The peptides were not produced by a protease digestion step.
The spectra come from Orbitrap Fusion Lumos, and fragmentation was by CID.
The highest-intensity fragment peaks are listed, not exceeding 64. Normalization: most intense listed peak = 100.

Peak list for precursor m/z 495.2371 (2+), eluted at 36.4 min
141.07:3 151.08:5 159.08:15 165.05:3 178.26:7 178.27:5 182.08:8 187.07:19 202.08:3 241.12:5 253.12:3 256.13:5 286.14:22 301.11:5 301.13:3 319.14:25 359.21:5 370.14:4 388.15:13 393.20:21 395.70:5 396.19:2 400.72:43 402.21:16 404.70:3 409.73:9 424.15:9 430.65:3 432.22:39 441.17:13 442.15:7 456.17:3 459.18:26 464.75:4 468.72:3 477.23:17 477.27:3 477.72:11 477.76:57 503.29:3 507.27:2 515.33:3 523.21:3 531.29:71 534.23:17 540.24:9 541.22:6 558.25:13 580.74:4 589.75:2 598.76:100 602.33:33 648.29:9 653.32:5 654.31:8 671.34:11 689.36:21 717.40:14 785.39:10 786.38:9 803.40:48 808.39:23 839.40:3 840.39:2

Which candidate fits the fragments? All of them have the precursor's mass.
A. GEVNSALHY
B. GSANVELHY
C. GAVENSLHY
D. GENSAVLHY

D, peptide GENSAVLHY. Matches (b and y ions) = 11 for A, 7 for B, 7 for C and 16 for D.

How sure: 0.99
Interpreted peaks: 159.08 -> a2, 182.08 -> y1, 187.07 -> b2, 202.08 -> NS internal, 301.11 -> b3, 301.13 -> y2-H2O, 319.14 -> y2, 370.14 -> b4-H2O, 388.15 -> b4, 393.20 -> y7-H2O^2+, 395.70 -> b8-H2O^2+, 396.19 -> b8-NH3^2+, 402.21 -> y7^2+, 404.70 -> b8^2+, 432.22 -> y3, 441.17 -> b5-H2O, 442.15 -> b5-NH3, 459.18 -> b5, 531.29 -> y4, 540.24 -> b6-H2O, 541.22 -> b6-NH3, 558.25 -> b6, 602.33 -> y5, 653.32 -> b7-H2O, 654.31 -> b7-NH3, 671.34 -> b7, 689.36 -> y6, 785.39 -> y7-H2O, 786.38 -> y7-NH3, 803.40 -> y7, 808.39 -> b8